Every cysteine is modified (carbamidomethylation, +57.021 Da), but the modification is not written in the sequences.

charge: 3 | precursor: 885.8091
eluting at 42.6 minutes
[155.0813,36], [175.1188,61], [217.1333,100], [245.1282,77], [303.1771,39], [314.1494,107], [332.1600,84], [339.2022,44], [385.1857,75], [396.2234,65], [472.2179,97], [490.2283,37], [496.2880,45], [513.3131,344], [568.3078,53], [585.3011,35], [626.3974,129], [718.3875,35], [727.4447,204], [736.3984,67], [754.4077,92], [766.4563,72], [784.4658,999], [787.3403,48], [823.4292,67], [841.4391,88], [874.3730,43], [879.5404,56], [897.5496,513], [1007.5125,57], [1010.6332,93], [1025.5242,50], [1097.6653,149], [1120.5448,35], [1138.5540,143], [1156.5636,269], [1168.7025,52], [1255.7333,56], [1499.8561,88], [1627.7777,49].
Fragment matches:
784.4658: y8
897.5496: y9
513.3131: y5
1156.5636: b12
727.4447: y7
1097.6653: y11
1138.5540: b12-H2O
626.3974: y6
314.1494: internal-PFS-H2O
217.1333: internal-PF-CO
1010.6332: y10
754.4077: b8
841.4391: b9
1499.8561: y15
332.1600: internal-PFS
245.1282: internal-PF
766.4563: y8-H2O
736.3984: b8-H2O
823.4292: b9-H2O
396.2234: b4
175.1188: y1
1007.5125: b11-H2O
1255.7333: y13
879.5404: y9-H2O
568.3078: b6
1168.7025: y12
1025.5242: b11
1627.7777: b17-H2O
496.2880: y5-NH3
339.2022: internal-PLQ
303.1771: y3
490.2283: internal-PFSAS
155.0813: b2
Best candidate: GPLQTASVSPSMPFSASLLGTLPIGAR
Match confidence: 99%
Precursor mass error: -1.8 ppm
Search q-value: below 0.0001
Protein: Zinc finger CCCH domain-containing protein 7A (ZC3H7A, Q8IWR0)
Neutral mass: 2654.405 Da

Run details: Origin (species): Homo sapiens. Recorded for this sample: material: stress granule immunoprecipitate; genotype: FUS P525L; treatment: anti-GFP pull-down (GFP-G3BP1); stress: sodium arsenite 0.5 mM. The protease used was trypsin. Peptides were fragmented with HCD and the spectra were recorded on Orbitrap Exploris 480.